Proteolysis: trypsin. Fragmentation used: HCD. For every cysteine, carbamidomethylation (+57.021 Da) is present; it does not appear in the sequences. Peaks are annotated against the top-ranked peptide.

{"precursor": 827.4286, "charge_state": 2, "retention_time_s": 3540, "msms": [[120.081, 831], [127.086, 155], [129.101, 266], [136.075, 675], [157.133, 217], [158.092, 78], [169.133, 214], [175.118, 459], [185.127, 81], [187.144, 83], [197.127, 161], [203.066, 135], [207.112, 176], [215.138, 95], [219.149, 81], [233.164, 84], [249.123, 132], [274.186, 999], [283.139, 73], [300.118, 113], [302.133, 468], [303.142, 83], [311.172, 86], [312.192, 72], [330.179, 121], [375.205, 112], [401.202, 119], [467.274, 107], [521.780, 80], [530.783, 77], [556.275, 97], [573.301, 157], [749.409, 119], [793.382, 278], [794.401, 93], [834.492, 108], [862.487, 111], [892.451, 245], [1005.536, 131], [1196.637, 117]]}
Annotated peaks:
120.081,immonium F
136.075,immonium Y
158.092,y_1-17
175.118,y_1
187.144,internal TI-28
197.127,internal TI-18
203.066,b_2
215.138,internal TI
249.123,internal FT
274.186,y_2
300.118,internal PSD
302.133,b_3
401.202,b_4
556.275,y_5-17
573.301,y_5
793.382,y_7
892.451,y_8
1005.536,y_9
Peptide: SDVVFTIVGYPSDVR
Assignment confidence: high
Next best: none in contention
Mods: none; Molecular formula: C75H116N18O24; Precursor mass error: +1.0 ppm; Explained intensity: 67%; Precursor neutral mass: 1652.843 Da; Termini: one end was not made by the enzyme; Order not fixed by the main ion series: S1-D2, F5-T6, G9-Y10, P11-D13